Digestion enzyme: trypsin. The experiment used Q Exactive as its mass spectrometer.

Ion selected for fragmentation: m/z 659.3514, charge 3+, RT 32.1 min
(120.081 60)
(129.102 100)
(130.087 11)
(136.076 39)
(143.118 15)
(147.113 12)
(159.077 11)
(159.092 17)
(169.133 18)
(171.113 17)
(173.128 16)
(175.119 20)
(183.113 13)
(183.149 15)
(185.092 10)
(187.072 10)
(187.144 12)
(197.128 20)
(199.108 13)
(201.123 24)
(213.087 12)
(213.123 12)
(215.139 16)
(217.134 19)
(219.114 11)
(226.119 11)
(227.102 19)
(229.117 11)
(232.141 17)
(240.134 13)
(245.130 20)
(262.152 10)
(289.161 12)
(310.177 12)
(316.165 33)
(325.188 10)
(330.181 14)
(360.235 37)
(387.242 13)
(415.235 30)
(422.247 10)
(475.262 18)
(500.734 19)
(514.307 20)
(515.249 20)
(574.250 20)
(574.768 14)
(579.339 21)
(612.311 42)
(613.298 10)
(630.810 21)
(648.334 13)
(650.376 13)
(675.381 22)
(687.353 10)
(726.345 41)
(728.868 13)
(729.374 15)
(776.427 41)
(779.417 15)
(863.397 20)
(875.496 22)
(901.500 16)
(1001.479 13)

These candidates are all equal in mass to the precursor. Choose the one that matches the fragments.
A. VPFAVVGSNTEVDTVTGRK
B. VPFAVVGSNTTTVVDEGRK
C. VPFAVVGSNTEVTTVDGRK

Choose C, VPFAVVGSNTEVTTVDGRK. For the b and y ions, the match counts are 7 for A, 5 for B and 9 for C.

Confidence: almost certain, 99%
Identified fragments: 120.081 Imm-F | 129.102 y1-H2O | 130.087 y1-NH3 | 147.113 y1 | 169.133 a2 | 197.128 b2 | 316.165 PFA internal | 360.235 y3 | 387.242 a4 | 415.235 b4 | 475.262 y4 | 514.307 b5 | 675.381 y6 | 776.427 y7 | 875.496 y8